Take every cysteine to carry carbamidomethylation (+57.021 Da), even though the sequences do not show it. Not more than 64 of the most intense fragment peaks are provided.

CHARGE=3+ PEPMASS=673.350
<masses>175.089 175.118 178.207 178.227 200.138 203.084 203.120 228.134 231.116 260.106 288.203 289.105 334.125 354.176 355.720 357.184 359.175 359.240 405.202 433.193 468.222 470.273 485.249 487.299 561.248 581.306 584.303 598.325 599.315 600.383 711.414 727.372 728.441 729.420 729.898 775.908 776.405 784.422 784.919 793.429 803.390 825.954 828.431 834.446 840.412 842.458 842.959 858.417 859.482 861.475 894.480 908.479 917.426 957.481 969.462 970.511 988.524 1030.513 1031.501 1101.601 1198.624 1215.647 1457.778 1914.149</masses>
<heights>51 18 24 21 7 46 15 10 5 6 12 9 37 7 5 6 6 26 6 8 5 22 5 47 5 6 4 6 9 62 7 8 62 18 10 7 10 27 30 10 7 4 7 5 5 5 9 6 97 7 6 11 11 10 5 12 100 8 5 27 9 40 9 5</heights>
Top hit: AMMVQK(+114.04)NIEMQLQAIR
Assignment confidence: 0.99
Calculated mass: 2017.0271 Da
Intensity explained: 81%
Cleavages seen: 14 of 15
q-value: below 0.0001
Protein match: Cilia- and flagella-associated protein 36 (CFAP36, Q96G28)
Annotation:
- y8, 988.524
- y7, 859.482
- y6, 728.441
- y5, 600.383
- a2, 175.089
- y4, 487.299
- b2, 203.084
- y10, 1215.647
- b3, 334.125
- y12-NH3 2+, 784.919
- y9, 1101.601
- y12-H2O 2+, 784.422
- y3, 359.240
- y4-NH3, 470.273
- y1, 175.118
- int(MV-CO), 203.120
- y2, 288.203
- y8-H2O, 970.511
- y14 2+, 908.479
- b7, 917.426
- int(VQ), 228.134
- y12 2+, 793.429
- y10-H2O 2+, 599.315
- y11, 1457.778
- y13 2+, 842.959
- y10-NH3, 1198.624
- b8, 1030.513
- b4, 433.193
- y6-NH3, 711.414
- int(VQ-CO), 200.138
- b6, 803.390
- int(MQ), 260.106
- int(MVQ), 359.175
- int(QK(+114.04)NI), 598.325
- int(K(+114.04)N), 357.184
- int(MV), 231.116
- y7-NH3, 842.458
- y13-NH3 2+, 834.446
- b5, 561.248

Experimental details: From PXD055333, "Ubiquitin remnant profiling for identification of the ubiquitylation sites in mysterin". Sample species: Homo sapiens. The sample: strain: HEK293T; material: cells; genotype: mysterin RZ finger mutant (H4509A) overexpression; extract: K-ε-GG ubiquitin remnant peptide enrichment. The digest was prepared with trypsin. Instrument and fragmentation method: Orbitrap Fusion Lumos, HCD.